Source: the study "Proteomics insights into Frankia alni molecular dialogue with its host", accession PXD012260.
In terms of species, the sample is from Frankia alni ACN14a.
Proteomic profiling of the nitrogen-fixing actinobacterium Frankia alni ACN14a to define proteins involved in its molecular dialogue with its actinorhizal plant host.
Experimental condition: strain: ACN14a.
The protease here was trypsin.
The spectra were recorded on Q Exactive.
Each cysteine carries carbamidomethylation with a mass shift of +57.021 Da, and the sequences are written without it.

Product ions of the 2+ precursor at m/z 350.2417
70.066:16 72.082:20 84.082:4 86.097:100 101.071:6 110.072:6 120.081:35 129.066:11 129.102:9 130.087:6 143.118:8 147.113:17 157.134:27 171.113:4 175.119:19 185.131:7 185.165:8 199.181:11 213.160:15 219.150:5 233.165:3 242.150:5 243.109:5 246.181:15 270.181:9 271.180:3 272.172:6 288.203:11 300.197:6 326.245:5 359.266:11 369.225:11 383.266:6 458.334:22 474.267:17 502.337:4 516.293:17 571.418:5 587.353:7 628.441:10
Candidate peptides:
  AGIVLVK, probability 99%
Modifications: none
Formula: C33H62N8O8
Calculated mass: 698.4691 Da
Precursor mass error: -0.3 ppm
Intensity explained: 58%
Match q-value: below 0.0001
Residues whose order the peaks leave open: none
Peaks accounted for: {"V immonium": 72.082, "K-NH3 immonium": 84.082, "L/I immonium": 86.097, "a2+": 101.071, "b2+": 129.066, "y1-H2O+": 129.102, "y1-NH3+": 130.087, "internal GI-CO": 143.118, "y1+": 147.113, "internal GI": 171.113, "internal IV-CO": 185.165, "internal IV": 213.160, "b3+": 242.150, "y2+": 246.181, "internal GIV": 270.181, "internal IVL": 326.245, "y3+": 359.266, "internal GIVL": 383.266, "y4+": 458.334, "y5+": 571.418, "y6+": 628.441}